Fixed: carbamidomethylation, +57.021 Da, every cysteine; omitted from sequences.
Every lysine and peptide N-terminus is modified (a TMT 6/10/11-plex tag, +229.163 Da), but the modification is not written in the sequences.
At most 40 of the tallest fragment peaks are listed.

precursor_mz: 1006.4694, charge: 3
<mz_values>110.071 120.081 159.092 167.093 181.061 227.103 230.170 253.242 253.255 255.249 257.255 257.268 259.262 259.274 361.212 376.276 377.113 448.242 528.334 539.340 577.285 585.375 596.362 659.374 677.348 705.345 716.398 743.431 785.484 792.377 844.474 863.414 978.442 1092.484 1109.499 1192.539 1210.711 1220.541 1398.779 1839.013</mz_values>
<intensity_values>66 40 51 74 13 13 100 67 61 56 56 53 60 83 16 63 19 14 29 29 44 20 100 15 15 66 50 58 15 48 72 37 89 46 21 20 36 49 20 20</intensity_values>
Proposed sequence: MSEQSADNQMFWNM[Oxidation]DITFGYK, 70%; alternatively MSEQSADNQM[Oxidation]FWNMDITFGYK, 25%
The site of the modification is ambiguous.
Identified fragments (best match):
m/z 376.28: y1
m/z 539.34: y2
m/z 596.36: y3
m/z 743.43: y4
m/z 844.47: y5
m/z 361.21: b1
m/z 448.24: b2
m/z 577.29: b3
m/z 705.35: b4
m/z 792.38: b5
m/z 863.41: b6
m/z 978.44: b7
m/z 1092.48: b8
m/z 1220.54: b9
m/z 677.35: a4
m/z 377.11: int NM[Oxidation]D
m/z 120.08: F immonium
m/z 159.09: W immonium
m/z 230.17: tag ion

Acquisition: Sample origin: Mytilus galloprovincialis. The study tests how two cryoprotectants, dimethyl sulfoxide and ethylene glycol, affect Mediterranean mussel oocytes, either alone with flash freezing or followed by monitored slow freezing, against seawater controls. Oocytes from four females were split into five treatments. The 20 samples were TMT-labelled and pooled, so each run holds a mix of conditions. The sample: material: oocytes; multiplexed conditions: seawater control, DMSO 1.5 M, ethylene glycol 1.5 M, each cryoprotectant with flash freezing or monitored slow freezing; fraction: 6. The digest was prepared with trypsin. Recorded on LTQ Orbitrap Elite.